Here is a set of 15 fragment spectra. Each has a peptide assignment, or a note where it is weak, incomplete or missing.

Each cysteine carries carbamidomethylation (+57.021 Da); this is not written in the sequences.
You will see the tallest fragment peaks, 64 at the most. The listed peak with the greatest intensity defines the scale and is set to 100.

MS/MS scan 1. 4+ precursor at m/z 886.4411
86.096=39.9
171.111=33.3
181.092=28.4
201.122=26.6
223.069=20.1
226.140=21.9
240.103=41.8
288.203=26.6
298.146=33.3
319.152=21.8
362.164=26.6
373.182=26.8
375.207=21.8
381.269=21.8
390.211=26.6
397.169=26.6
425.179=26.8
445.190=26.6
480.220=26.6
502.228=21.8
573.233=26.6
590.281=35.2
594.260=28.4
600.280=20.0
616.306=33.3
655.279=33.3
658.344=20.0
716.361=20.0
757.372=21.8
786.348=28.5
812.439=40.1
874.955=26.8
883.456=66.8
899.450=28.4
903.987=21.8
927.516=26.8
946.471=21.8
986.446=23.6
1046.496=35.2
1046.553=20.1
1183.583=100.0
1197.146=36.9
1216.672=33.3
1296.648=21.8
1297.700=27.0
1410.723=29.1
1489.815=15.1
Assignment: QQADFVDLSFPTISSTGPNGAIIHYAPVPETNR
Certainty: weak
Alternatives: none
Fragment matches: 1183.58: y(10); 883.46: y(8); 812.44: y(7); 86.10: L/I immonium; 616.31: y(5); 786.35: b(7)-H2O; 373.18: y(3)-NH3; 425.18: b(4)-H2O; 874.96: y(16)++; 390.21: y(3); 573.23: b(5)-NH3; 986.45: b(9)-H2O; 502.23: y(4)-NH3; 1296.65: y(11)

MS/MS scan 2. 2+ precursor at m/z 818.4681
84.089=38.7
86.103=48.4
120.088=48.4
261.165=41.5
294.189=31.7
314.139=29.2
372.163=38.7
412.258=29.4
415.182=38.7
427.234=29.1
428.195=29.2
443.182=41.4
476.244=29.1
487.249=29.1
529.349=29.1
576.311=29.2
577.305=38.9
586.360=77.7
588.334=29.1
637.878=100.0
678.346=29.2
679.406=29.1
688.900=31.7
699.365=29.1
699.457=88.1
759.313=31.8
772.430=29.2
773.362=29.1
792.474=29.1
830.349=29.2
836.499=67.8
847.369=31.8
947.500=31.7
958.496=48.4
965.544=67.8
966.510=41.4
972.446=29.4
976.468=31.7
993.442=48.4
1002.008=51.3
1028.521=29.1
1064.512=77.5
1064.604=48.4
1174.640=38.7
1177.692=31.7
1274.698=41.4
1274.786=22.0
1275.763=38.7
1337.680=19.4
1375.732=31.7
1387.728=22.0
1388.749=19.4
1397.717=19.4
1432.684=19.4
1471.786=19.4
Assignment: IFTPIVEHLGLQIR
Certainty: very strong
Alternatives: none
Fragment matches: 637.88: y(11)++; 699.46: y(6); 586.36: y(5); 836.50: y(7); 965.54: y(8); 1064.60: y(9); 1177.69: y(10); 576.31: int PIVEH; 529.35: y(4); 679.41: y(12)-H2O++

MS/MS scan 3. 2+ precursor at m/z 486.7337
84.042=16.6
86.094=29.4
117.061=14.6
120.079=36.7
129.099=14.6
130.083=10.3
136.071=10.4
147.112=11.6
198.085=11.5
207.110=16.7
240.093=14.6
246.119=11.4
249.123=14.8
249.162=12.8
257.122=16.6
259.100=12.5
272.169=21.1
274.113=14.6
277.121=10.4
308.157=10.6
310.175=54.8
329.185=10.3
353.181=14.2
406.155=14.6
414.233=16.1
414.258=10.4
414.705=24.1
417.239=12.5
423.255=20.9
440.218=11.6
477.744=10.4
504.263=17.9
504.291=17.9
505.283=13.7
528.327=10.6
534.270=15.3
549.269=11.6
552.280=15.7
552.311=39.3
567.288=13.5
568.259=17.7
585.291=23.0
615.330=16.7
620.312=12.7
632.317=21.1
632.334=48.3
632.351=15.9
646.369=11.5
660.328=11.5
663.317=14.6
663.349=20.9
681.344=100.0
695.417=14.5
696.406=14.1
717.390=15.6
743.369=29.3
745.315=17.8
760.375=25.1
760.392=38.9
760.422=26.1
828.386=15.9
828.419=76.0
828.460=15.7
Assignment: GSFEEIYK
Certainty: very strong
Alternatives: none
Fragment matches: 681.34: y(5); 828.42: y(6); 310.18: y(2); 552.31: y(4); 120.08: F immonium; 86.09: L/I immonium; 414.71: y(6)++; 423.26: y(3); 147.11: y(1)

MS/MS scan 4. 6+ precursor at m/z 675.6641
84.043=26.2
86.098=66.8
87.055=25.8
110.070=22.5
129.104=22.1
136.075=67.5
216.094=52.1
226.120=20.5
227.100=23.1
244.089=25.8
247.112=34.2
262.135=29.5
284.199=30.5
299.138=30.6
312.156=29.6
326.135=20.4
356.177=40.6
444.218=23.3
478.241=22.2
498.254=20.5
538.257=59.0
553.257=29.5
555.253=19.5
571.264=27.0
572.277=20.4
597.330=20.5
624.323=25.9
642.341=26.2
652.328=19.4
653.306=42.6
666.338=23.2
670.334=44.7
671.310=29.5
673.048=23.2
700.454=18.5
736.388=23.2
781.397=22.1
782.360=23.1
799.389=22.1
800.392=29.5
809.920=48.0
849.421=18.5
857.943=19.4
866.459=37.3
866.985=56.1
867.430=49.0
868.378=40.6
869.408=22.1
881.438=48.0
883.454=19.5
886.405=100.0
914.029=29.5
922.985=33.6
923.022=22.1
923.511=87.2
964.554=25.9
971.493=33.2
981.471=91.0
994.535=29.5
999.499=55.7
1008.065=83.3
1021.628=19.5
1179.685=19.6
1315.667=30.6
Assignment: FAHTNVESLVNEYDDNGEGIILFRPSHLTNKFEDK
Certainty: very strong
Alternatives: none
Fragment matches: 886.41: b(8); 981.47: b(9)-H2O; 1008.07: y(17)++; 136.08: Y immonium; 86.10: L/I immonium; 538.26: y(4); 999.50: b(9); 809.92: y(13)++; 881.44: y(7); 670.33: b(6); 653.31: b(6)-NH3; 356.18: b(3); 868.38: b(8)-H2O; 866.46: y(14)++; 971.49: a(9); 1315.67: y(11); 284.20: int GII; 262.14: y(2); 553.26: b(5)-H2O; 994.54: y(8); 571.26: b(5); 642.34: a(6); 84.04: E-H2O immonium; 87.06: N immonium; 736.39: y(12)++; 666.34: y(5); 782.36: b(7)-NH3; 110.07: H immonium; 129.10: y(1)-H2O; 799.39: b(7); 923.02: y(15)++; 652.33: b(6)-H2O; 857.94: y(14)-NH3++

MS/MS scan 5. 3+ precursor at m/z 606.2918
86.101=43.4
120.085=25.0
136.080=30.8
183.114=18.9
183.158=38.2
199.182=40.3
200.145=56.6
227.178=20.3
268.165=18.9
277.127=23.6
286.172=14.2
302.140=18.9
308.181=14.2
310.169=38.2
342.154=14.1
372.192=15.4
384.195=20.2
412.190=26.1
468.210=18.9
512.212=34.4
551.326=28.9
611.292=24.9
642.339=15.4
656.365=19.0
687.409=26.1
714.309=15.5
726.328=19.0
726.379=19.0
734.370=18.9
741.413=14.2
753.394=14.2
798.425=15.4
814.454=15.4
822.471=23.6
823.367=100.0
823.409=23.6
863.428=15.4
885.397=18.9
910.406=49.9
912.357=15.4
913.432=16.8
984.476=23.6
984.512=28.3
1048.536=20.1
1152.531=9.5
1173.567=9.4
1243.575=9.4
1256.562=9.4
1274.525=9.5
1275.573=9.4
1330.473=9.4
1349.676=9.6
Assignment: LLELTSSYSPDVSDYK
Certainty: strong
Alternatives: none
Fragment matches: 823.37: y(7); 910.41: y(8); 199.18: a(2); 310.17: y(2); 412.19: y(7)++; 611.29: y(5); 227.18: b(2); 726.33: y(6)

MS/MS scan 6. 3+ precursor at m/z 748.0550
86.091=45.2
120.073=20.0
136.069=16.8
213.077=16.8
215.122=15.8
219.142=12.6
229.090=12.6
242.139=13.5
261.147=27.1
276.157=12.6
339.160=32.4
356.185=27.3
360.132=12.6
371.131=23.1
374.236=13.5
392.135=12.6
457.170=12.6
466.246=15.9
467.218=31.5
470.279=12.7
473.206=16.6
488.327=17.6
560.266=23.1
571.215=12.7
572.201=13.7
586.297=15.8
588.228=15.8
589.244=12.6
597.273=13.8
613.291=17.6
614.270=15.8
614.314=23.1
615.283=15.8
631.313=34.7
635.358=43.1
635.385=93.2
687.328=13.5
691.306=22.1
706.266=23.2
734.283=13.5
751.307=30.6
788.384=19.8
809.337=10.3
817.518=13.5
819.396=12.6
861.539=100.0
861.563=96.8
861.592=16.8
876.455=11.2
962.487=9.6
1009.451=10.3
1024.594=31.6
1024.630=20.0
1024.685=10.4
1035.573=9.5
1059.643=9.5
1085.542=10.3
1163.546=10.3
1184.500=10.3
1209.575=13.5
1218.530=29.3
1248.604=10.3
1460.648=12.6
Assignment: QLNQFPDFNNYLIFVLTR
Certainty: strong
Alternatives: none
Fragment matches: 861.56: y(7); 635.39: y(5); 631.31: b(5); 339.16: b(3)-NH3; 467.22: b(4)-NH3; 751.31: int PDFNNY; 1218.53: b(10); 1024.63: y(8); 488.33: y(4); 466.25: b(4)-H2O

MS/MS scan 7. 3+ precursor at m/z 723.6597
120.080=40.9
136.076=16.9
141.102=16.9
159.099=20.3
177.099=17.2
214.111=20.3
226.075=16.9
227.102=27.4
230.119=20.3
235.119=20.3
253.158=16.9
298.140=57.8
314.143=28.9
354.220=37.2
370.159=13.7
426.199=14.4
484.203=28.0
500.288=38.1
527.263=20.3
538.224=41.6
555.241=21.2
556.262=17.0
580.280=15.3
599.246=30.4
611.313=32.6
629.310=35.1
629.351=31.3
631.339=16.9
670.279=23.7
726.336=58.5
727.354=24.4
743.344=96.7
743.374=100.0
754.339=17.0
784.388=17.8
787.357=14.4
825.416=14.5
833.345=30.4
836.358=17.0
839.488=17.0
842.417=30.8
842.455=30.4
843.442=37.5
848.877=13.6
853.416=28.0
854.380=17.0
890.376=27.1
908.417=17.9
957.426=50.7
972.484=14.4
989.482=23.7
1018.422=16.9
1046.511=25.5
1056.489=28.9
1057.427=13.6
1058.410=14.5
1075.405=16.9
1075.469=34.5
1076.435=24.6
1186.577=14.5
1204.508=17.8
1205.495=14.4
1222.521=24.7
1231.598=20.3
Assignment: GTPKDSCSYLCSHTANRSK
Certainty: strong
Alternatives: none
Fragment matches: 957.43: y(16)++; 833.35: b(8); 1056.49: y(18)++; 890.38: b(16)++; 670.28: b(12)-NH3++; 555.24: b(10)++; 136.08: Y immonium

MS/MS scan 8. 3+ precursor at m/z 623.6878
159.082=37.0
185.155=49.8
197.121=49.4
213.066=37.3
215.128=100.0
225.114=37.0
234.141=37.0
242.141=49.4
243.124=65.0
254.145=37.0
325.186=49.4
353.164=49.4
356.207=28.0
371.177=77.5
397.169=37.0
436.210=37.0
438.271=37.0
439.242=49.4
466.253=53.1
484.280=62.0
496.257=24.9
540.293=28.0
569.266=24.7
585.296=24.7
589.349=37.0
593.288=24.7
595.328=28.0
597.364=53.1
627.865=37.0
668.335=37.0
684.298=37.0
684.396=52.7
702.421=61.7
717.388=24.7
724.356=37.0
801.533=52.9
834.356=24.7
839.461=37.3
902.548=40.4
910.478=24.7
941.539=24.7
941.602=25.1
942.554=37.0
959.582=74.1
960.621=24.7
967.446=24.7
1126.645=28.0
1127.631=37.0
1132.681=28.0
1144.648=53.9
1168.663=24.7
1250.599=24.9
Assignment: EIGAILQNAGTVILELSK
Certainty: strong
Alternatives: none
Fragment matches: 959.58: y(9); 484.28: b(5); 1144.65: y(11); 597.36: b(6); 684.40: y(13)-H2O++; 902.55: y(8); 839.46: b(8); 234.14: y(2); 589.35: y(5); 627.87: y(12)-H2O++; 942.55: y(9)-NH3; 1127.63: y(11)-NH3; 1126.65: y(11)-H2O

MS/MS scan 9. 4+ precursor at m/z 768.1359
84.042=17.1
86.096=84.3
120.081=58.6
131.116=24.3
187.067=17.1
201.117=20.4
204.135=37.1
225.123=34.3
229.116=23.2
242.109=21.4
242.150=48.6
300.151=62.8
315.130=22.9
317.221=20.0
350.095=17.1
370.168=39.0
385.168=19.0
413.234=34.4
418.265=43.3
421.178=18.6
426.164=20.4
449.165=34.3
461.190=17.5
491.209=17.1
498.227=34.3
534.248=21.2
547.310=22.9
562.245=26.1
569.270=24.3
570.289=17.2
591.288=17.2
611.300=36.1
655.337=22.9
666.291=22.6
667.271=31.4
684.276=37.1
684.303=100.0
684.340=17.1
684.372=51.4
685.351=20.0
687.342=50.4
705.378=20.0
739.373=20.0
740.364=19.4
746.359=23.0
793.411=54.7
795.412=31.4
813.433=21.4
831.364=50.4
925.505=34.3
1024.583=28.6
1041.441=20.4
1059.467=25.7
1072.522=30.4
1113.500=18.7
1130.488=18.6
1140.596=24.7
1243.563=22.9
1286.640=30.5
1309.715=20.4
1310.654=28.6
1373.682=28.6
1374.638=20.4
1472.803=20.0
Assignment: IQPGSQQADFLDALIVSM(ox)DVIQHETIGK
Certainty: strong
Alternatives: none
Fragment matches: 86.10: L/I immonium; 120.08: F immonium; 793.41: y(14)++; 684.37: y(6); 687.34: y(12)++; 242.15: b(2); 418.27: y(4); 204.14: y(2); 225.12: b(2)-NH3; 925.51: y(8); 795.41: y(7)-NH3; 1286.64: y(11); 1072.52: b(10); 1024.58: y(9); 1373.68: y(12); 569.27: int PGSQQA; 315.13: int QAD; 547.31: y(5); 317.22: y(3); 739.37: b(7)

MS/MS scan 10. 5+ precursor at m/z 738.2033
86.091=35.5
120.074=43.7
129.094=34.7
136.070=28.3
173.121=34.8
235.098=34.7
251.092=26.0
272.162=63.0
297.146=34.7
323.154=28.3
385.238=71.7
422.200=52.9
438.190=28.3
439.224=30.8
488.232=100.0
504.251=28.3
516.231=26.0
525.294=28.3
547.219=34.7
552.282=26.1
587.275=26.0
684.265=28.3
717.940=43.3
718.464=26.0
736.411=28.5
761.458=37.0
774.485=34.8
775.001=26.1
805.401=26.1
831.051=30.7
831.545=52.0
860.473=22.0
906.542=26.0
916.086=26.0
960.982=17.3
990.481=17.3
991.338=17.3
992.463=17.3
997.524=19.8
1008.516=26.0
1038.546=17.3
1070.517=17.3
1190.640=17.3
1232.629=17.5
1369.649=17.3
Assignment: SLALIFNSLQGQLHPTPDLKPLLSNEVIWLDSK
Certainty: weak
Alternatives: none
Fragment matches: 385.24: b(4); 272.16: b(3); 552.28: y(9)++; 860.47: y(7)

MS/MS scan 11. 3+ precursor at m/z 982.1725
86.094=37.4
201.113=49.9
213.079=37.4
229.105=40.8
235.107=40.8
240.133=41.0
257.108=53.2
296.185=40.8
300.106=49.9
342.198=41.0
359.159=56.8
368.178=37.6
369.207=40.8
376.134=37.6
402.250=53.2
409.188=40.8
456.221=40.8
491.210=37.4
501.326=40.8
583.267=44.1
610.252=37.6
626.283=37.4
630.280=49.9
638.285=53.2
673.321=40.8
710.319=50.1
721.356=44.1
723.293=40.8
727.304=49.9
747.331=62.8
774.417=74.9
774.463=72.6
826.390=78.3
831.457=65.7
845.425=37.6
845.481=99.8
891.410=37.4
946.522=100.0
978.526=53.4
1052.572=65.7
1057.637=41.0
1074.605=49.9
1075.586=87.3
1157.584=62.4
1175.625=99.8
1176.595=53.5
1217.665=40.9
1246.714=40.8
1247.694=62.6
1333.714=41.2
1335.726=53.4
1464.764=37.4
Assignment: GPEDQTVLLVTVPDFSATQTACLVNLR
Certainty: strong
Alternatives: none
Fragment matches: 946.52: y(8); 845.48: y(7); 1175.63: y(10); 774.42: y(6); 1052.57: b(10); 402.25: y(3); 710.32: b(7)-NH3; 1333.71: y(12); 501.33: y(4); 610.25: b(6)-H2O; 86.09: L/I immonium; 1464.76: b(14)

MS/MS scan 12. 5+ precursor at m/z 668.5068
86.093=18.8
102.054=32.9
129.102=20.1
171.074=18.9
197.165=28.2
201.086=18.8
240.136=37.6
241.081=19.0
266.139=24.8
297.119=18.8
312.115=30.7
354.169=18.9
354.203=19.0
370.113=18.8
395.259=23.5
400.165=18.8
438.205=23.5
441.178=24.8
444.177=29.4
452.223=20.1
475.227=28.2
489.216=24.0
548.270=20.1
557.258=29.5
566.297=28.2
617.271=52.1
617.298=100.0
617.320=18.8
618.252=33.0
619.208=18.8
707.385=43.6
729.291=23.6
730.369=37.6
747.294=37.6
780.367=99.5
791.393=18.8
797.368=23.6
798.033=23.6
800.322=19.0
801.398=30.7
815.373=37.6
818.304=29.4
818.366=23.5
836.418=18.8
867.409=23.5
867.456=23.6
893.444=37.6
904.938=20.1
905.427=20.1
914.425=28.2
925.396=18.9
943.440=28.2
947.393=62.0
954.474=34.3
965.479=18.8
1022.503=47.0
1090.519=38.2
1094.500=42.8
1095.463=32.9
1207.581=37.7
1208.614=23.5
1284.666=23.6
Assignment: KCEAEEAEPPAATQPQTSETQTSHLPESER
Certainty: weak
Alternatives: none
Fragment matches: 617.30: y(5); 947.39: b(8); 1090.52: y(20)-H2O++; 240.14: int PAA; 730.37: y(6); 747.29: b(6); 954.47: y(8); 618.25: b(5); 102.05: E immonium; 566.30: int PPAATQ; 489.22: b(4); 729.29: b(6)-H2O; 904.94: y(16)-H2O++; 905.43: y(16)-NH3++; 800.32: b(7)-H2O; 400.17: b(3)-H2O

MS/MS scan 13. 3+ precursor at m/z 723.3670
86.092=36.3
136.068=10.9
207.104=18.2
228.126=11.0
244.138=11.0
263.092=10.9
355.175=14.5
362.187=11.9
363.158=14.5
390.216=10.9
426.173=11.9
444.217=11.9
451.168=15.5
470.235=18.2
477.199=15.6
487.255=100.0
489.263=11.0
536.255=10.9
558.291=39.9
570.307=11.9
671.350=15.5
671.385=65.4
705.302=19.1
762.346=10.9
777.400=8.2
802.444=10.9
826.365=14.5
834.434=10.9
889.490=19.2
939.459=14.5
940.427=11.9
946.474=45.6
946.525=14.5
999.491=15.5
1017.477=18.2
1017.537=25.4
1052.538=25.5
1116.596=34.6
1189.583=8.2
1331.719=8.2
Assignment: YADTLFDILVAGSMLAPGGTR
Certainty: strong
Alternatives: none
Fragment matches: 487.26: y(5); 671.39: y(7); 946.47: y(10); 558.29: y(6); 1116.60: y(12); 1052.54: b(9); 1017.54: y(11); 470.24: y(5)-NH3; 999.49: y(11)-H2O; 826.37: b(7); 939.46: b(8); 244.14: y(5)++; 390.22: y(4); 802.44: y(8)

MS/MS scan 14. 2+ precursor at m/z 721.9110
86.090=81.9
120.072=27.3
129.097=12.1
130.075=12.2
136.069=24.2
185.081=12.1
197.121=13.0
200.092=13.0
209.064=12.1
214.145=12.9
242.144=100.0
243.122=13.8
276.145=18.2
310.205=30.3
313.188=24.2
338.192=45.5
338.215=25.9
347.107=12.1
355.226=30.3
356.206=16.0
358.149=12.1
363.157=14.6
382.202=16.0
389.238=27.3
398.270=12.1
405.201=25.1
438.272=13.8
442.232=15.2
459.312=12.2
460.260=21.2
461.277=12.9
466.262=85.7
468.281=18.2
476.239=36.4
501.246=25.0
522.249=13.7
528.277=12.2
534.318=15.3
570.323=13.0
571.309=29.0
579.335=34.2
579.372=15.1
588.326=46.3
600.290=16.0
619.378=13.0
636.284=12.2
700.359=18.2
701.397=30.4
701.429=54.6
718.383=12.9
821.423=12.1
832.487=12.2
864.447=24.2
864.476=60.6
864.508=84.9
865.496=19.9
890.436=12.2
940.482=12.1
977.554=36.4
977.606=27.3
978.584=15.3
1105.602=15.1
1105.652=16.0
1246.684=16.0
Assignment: (pyro)-QLLQLYLQALEK
Certainty: strong
Alternatives: none
Fragment matches: 466.26: b(4); 864.48: y(7); 701.43: y(6); 588.33: y(5); 977.55: y(8); 579.34: b(5); 310.21: a(3); 571.31: y(5)-NH3; 389.24: y(3); 1105.60: y(9); 570.32: y(5)-H2O

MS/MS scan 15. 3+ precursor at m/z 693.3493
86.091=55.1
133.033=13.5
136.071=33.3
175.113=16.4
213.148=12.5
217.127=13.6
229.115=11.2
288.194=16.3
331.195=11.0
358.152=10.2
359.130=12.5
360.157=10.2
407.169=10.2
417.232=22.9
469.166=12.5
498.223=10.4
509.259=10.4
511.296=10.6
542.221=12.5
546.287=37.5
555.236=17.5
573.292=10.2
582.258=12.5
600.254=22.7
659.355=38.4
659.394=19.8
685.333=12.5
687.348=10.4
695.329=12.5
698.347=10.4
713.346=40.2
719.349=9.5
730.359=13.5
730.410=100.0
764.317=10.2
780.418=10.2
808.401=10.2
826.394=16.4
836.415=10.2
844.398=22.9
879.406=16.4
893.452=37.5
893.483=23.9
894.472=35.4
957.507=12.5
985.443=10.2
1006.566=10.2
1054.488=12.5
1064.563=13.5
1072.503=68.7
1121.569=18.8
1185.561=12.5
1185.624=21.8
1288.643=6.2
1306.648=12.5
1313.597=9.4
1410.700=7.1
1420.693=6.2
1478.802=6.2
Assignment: GAGGEDLIMLDIYAIEELR
Certainty: strong
Alternatives: none
Fragment matches: 730.41: y(6); 1072.50: b(11); 713.35: b(8); 546.29: y(4); 893.48: y(7); 844.40: b(9); 600.25: b(7); 1121.57: y(9); 469.17: b(6)-H2O; 582.26: b(7)-H2O; 695.33: b(8)-H2O; 1054.49: b(11)-H2O; 1185.56: b(12); 687.35: precursor-H2O+++; 1006.57: y(8); 360.16: int MLD; 1478.80: y(12)

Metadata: The sample analysed here came from Homo sapiens. Deep one-shot shotgun proteome profiling of a human induced pluripotent stem cell line using a two-meter monolithic silica C18 capillary column without prefractionation. Measurements were done in triplicate to build a customized protein database; there are no experimental groups. Digest: trypsin. The experiment used TripleTOF 5600 as its mass spectrometer.